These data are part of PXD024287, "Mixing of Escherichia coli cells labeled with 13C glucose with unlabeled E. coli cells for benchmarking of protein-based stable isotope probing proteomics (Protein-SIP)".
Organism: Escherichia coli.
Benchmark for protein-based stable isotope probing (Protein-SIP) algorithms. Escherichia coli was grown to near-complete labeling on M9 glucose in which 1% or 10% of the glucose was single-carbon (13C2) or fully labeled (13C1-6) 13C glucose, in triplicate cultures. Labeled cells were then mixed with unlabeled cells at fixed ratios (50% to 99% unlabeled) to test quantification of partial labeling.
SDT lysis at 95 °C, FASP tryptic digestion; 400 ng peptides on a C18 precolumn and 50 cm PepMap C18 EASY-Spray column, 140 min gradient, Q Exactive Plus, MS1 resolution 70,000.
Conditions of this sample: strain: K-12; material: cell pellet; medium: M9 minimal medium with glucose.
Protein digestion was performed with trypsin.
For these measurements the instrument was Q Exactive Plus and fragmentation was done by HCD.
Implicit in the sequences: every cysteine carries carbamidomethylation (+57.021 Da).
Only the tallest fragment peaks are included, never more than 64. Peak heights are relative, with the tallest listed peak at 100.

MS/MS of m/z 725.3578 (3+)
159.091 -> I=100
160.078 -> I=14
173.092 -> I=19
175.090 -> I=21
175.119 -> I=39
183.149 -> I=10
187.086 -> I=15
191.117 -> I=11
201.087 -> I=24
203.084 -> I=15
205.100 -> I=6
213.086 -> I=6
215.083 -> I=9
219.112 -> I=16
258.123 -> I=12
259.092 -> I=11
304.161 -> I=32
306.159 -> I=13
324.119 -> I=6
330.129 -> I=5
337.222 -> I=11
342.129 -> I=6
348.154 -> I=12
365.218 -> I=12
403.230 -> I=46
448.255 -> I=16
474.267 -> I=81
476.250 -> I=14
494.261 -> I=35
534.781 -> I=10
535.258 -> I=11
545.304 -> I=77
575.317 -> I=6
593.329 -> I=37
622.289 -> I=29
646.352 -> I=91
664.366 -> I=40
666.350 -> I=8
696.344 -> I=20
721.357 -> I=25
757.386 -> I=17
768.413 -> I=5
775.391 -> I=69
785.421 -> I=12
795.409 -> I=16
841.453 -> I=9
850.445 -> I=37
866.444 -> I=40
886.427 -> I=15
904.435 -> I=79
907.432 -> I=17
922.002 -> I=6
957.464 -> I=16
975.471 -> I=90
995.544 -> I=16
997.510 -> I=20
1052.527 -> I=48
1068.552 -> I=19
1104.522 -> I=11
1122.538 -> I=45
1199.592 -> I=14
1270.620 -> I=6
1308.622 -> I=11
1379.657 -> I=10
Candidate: MAPGPLEVAWFAEETAAVER
Confidence: almost certain
Calculated monoisotopic mass: 2173.0514 Da
Error: +0.1 ppm
Bond coverage: 14 of 19
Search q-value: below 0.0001
Species: Escherichia coli
Precursor neutral mass: 2173.052 Da
Fragment matches: 159.09 imm. W, 173.09 internal TA, 175.09 a2, 175.12 y1, 191.12 internal FA-CO, 201.09 internal AE, 203.08 b2, 219.11 internal FA, 258.12 internal AW, 259.09 internal EE, 304.16 y2, 330.13 internal AEE, 348.15 internal FAE, 365.22 internal PGPL, 403.23 y3, 474.27 y4, 494.26 internal PGPLE, 545.30 y5, 593.33 internal PGPLEV, 646.35 y6, 696.34 b7, 757.39 y7-H2O, 775.39 y7, 795.41 b8, 866.44 b9, 886.43 y8-H2O, 904.44 y8, 957.46 y9-H2O, 975.47 y9, 1052.53 b10, 1104.52 y10-H2O, 1122.54 y10, 1199.59 b11, 1270.62 b12, 1308.62 y11, 1379.66 y12